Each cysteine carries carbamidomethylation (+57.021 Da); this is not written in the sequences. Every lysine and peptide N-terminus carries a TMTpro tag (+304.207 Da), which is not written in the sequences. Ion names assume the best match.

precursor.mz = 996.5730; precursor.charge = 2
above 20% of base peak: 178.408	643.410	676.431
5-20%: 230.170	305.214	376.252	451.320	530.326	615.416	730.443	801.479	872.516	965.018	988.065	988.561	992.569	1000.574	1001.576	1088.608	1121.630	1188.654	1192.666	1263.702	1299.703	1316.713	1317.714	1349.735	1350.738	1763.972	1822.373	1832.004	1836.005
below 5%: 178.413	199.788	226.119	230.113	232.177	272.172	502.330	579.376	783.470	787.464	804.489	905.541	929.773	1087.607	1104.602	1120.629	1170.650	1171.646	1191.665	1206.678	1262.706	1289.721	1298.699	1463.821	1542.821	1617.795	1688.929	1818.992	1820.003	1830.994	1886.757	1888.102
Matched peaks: 451.320 is y1; 579.376 is y2; 676.431 is y3; 804.489 is y4; 905.541 is y5; 992.569 is y6; 1120.629 is y7; 1191.665 is y8; 1262.706 is y9; 1349.735 is y10; 530.326 is b2; 643.410 is b3; 730.443 is b4; 801.479 is b5; 872.516 is b6; 1000.574 is b7; 1087.607 is b8; 1188.654 is b9; 1316.713 is b10; 787.464 is y4-NH3; 783.470 is b5-H2O; 1170.650 is b9-H2O; 1298.699 is b10-H2O; 502.330 is a2; 615.416 is a3; 988.065 is precursor-NH3²⁺; 226.119 is internal QP; 230.113 is internal TQ; 305.214 is whole tag; 988.561 is precursor-NH3²⁺ iso1; 1001.576 is b7 iso1; 1192.666 is y8 iso1; 1317.714 is b10 iso1
Candidate: PQISAAQSTQPQK
P(correct): 0.99
PTMs: only the fixed ones; Elemental formula: C74[13C]14H148N20[15N]4O27; Error: +0.9 ppm; Intensity explained: 55%; Cleavages seen: 11 of 12; Source protein: Ubiquitin-associated protein 2 (UBAP2, Q5T6F2); Protein's organism: Homo sapiens; Precursor neutral mass: 1991.131 Da

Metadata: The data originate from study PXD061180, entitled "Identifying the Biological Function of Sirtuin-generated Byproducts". Source species: Homo sapiens. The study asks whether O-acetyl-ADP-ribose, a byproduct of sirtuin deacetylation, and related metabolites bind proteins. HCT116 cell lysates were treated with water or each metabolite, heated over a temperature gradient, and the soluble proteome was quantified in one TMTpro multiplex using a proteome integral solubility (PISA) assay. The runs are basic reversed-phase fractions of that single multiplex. Conditions of this sample: strain: HCT116; material: cell lysate; extract: soluble fraction after 48-58 °C heat gradient; multiplexed treatments: water control, O-acetyl-ADP-ribose, ADP-ribose, nicotinamide, NAD, AMP (1 mM each). Cleaved with trypsin. Precursors were fragmented using HCD; instrument: Orbitrap Fusion Lumos.